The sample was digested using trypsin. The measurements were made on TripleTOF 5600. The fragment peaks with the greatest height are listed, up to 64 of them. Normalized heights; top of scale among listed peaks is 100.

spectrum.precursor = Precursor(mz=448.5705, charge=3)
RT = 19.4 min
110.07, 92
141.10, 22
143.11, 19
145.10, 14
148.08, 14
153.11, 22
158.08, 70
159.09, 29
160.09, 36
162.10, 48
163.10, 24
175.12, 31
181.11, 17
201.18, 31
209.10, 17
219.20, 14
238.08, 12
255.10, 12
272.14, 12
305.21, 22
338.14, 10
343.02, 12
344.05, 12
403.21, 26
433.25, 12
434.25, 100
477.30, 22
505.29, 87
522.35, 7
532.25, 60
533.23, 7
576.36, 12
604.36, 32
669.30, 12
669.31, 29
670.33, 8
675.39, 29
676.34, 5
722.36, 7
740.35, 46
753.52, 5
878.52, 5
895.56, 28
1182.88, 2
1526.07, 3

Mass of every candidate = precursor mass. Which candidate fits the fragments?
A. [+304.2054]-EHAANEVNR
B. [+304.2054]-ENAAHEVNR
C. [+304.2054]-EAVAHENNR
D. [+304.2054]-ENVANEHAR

Option C: [+304.2054]-EAVAHENNR.

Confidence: 99%
Peak identities:
110.07: immonium H
175.12: y1
181.11: internal AH-CO
209.10: internal AH
272.14: y2-NH3
305.21: tag ion
338.14: internal AHE
403.21: y3
434.25: b1
477.30: a2
505.29: b2
532.25: y4
576.36: a3
604.36: b3
669.31: y5
675.39: b4
740.35: y6